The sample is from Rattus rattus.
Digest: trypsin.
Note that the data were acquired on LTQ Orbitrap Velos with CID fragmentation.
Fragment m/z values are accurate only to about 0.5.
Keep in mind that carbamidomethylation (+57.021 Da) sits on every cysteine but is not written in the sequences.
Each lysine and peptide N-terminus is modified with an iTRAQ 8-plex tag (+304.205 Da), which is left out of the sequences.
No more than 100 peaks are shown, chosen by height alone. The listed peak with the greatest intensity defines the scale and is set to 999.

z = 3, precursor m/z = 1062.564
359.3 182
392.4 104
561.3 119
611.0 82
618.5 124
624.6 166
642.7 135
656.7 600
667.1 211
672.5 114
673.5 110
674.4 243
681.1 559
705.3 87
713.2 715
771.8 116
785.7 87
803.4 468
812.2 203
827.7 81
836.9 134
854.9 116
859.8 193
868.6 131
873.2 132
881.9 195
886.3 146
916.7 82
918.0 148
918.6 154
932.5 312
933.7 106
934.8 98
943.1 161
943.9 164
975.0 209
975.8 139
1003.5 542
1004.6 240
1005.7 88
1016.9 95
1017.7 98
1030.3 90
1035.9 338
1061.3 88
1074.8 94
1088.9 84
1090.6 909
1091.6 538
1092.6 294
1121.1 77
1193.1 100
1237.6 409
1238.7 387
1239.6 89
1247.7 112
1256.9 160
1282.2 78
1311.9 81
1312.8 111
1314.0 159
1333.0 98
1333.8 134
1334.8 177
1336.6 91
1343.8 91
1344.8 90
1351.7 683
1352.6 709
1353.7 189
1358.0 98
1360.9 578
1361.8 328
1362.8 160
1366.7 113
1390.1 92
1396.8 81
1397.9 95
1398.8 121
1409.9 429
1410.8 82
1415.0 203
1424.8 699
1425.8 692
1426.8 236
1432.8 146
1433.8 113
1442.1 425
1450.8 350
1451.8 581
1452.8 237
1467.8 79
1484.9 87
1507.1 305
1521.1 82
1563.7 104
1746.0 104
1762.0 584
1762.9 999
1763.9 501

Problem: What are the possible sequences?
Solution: SIIM(ox)RENFIPTIVNFSAEEISDAIR (0.99)

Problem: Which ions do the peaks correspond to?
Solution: 359.3: y3 | 392.4: b1 | 561.3: y5 | 618.5: b3 | 656.7: b8(2+) | 674.4: y6 | 713.2: b9(2+) | 803.4: y7 | 812.2: b11(2+) | 868.6: b12(2+) | 918.0: b13(2+) | 932.5: y8 | 933.7: y8 isotope | 975.0: b14(2+) | 1003.5: y9 | 1004.6: y9 isotope | 1090.6: y10 | 1091.6: y10 isotope | 1237.6: y11 | 1238.7: y11 isotope | 1247.7: b19-H2O(2+) | 1256.9: b19(2+) | 1311.9: b8 | 1351.7: y12 | 1352.6: y12 isotope | 1397.9: y24(2+) | 1424.8: b9 | 1425.8: b9 isotope | 1450.8: y13 | 1563.7: y14 | 1762.0: y16

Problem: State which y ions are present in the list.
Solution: y3, y5, y6, y7, y8, y9, y10, y11, y12, y13, y14, y16 and y24.